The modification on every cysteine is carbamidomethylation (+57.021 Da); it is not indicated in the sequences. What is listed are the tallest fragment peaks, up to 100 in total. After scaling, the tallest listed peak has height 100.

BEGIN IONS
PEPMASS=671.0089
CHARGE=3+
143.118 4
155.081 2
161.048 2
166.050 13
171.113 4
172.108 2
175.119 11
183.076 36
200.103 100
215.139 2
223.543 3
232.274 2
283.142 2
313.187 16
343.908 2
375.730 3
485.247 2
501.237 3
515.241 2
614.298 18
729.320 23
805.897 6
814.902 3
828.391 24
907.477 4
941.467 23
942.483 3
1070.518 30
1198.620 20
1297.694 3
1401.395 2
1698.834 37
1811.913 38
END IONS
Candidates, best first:
  AQIAQSDVKELVDEFYR, 0.99
PTMs: none
Theoretical neutral mass: 2010.0058 Da
Intensity explained: 87%
Bond coverage: 11 of 16
Organism: Nitrososphaera viennensis
Precursor neutral mass: 2010.005 Da
Order not fixed by the main ion series: A1-Q2, A4-D7, F15-Y16
Peaks accounted for: 200.103 [b2]; 1811.913 [y15]; 1698.834 [y14]; 183.076 [b2-NH3]; 1070.518 [y8]; 828.391 [y6]; 941.467 [y7]; 729.320 [y5]; 1198.620 [y9]; 614.298 [y4]; 313.187 [b3]; 175.119 [y1]; 805.897 [y13-NH3^2+]; 1297.694 [y10]; 172.108 [a2]; 485.247 [y3]

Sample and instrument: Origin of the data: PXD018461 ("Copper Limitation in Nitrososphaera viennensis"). Organism: Nitrososphaera viennensis EN76. Sample details: strain: EN76; material: cells; treatment: copper limitation (TETA chelator); time: 13 days; extract: TRIzol protein extract. Proteins were proteolysed with trypsin. The mass spectrometer used for acquisition was Q Exactive Plus. Where isotope peaks gave a fragment's charge, it was converted to its singly charged m/z.